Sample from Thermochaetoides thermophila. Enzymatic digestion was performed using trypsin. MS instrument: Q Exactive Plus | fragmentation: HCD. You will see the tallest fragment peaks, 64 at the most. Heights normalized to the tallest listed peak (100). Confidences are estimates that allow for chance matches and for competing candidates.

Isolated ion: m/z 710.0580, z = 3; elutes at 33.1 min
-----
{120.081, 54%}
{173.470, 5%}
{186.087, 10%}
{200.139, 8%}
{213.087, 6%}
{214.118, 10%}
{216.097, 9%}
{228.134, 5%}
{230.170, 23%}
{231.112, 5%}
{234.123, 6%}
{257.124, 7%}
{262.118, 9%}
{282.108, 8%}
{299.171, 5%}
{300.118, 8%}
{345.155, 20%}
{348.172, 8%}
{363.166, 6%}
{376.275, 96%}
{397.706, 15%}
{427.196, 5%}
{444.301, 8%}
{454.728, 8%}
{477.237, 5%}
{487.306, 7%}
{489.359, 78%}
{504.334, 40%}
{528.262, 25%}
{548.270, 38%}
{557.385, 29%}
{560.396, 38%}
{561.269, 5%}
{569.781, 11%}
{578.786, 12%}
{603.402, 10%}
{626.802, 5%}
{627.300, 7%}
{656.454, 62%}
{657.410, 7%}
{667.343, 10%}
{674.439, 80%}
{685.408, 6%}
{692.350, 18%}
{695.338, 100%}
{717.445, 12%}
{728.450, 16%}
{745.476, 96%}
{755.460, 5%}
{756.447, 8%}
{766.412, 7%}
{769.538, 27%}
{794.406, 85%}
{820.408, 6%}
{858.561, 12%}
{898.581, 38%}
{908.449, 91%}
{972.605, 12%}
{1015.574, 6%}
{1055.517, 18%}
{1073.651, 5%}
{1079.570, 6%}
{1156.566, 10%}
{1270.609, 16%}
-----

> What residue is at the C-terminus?
Lysine, i.e. K.

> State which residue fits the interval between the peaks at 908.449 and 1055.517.
The spacing comes out at 147.068. That corresponds to phenylalanine (F), residue mass 147.068.

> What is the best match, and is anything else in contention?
{"(+229.16)-SC(+57.02)AFVNFTNIANAIK(+229.16)": "99%"}

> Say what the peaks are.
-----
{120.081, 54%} [F immonium]
{173.470, 5%} [?]
{186.087, 10%} [internal AN]
{200.139, 8%} [internal NI-CO]
{213.087, 6%} [?]
{214.118, 10%} [internal VN]
{216.097, 9%} [internal TN]
{228.134, 5%} [internal NI]
{230.170, 23%} [tag ion]
{231.112, 5%} [?]
{234.123, 6%} [internal NF-CO]
{257.124, 7%} [internal ANA]
{262.118, 9%} [internal NF]
{282.108, 8%} [?]
{299.171, 5%} [internal NIA]
{300.118, 8%} [?]
{345.155, 20%} [internal NFT-H2O]
{348.172, 8%} [?]
{363.166, 6%} [internal NFT]
{376.275, 96%} [y1]
{397.706, 15%} [?]
{427.196, 5%} [?]
{444.301, 8%} [?]
{454.728, 8%} [?]
{477.237, 5%} [b2]
{487.306, 7%} [?]
{489.359, 78%} [y2]
{504.334, 40%} [?]
{528.262, 25%} [?]
{548.270, 38%} [b3]
{557.385, 29%} [?]
{560.396, 38%} [y3]
{561.269, 5%} [?]
{569.781, 11%} [?]
{578.786, 12%} [?]
{603.402, 10%} [?]
{626.802, 5%} [?]
{627.300, 7%} [?]
{656.454, 62%} [?]
{657.410, 7%} [y4-NH3]
{667.343, 10%} [a4]
{674.439, 80%} [y4]
{685.408, 6%} [?]
{692.350, 18%} [?]
{695.338, 100%} [b4]
{717.445, 12%} [?]
{728.450, 16%} [y5-NH3]
{745.476, 96%} [y5]
{755.460, 5%} [?]
{756.447, 8%} [?]
{766.412, 7%} [a5]
{769.538, 27%} [?]
{794.406, 85%} [b5]
{820.408, 6%} [?]
{858.561, 12%} [y6]
{898.581, 38%} [?]
{908.449, 91%} [b6]
{972.605, 12%} [y7]
{1015.574, 6%} [?]
{1055.517, 18%} [b7]
{1073.651, 5%} [y8]
{1079.570, 6%} [?]
{1156.566, 10%} [b8]
{1270.609, 16%} [b9]
-----